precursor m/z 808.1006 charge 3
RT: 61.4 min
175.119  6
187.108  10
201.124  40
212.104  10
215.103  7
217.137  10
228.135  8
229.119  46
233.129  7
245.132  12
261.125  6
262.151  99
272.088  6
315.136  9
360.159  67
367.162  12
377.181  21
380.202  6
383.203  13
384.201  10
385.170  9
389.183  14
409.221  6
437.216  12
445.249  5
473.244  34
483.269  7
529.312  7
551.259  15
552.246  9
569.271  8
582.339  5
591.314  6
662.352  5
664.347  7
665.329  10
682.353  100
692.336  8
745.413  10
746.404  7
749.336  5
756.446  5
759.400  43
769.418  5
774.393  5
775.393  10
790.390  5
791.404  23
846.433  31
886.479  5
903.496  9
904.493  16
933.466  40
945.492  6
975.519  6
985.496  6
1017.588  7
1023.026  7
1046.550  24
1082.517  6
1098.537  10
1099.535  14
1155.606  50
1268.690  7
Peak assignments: no assignments
Ranking: no peptide assigned
Neutral mass: 2421.280 Da

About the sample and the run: Protease used: trypsin. The data come from Q Exactive.